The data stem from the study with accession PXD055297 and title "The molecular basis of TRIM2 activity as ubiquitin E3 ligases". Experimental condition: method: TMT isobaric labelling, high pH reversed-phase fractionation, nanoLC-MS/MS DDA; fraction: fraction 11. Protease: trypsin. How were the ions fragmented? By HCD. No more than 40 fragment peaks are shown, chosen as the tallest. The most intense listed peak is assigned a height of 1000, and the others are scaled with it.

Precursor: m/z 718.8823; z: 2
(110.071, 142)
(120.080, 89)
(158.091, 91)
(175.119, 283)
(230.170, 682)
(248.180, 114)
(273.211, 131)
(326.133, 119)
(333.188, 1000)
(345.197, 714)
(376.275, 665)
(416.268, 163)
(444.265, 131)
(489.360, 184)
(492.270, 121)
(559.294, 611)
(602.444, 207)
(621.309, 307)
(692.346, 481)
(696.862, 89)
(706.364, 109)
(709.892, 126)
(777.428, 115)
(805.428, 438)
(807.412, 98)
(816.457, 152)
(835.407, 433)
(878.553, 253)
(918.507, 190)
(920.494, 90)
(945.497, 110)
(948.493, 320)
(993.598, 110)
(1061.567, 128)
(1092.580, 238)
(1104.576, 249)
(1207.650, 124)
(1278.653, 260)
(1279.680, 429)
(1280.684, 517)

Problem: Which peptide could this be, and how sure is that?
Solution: [TMT6plex]-DFEALLADTGR (very strong, 99%)

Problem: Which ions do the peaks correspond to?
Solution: 120.080 -> imm F, 158.091 -> y(1)-NH3, 175.119 -> y(1), 230.170 -> whole tag, 333.188 -> y(3), 345.197 -> b(1), 492.270 -> b(2), 621.309 -> b(3), 692.346 -> b(4), 805.428 -> b(5), 816.457 -> y(8), 918.507 -> b(6), 945.497 -> y(9), 1104.576 -> b(8)
Apparently also in the isolation window: [TMT6plex]-DVDFELIK[TMT6plex]/2 at m/z 718.92, with 376.275 -> y(1), 444.265 -> b(2), 489.360 -> y(2), 559.294 -> b(3), 602.444 -> y(3), 706.364 -> b(4), 835.407 -> b(5), 878.553 -> y(5), 948.493 -> b(6), 1061.567 -> b(7)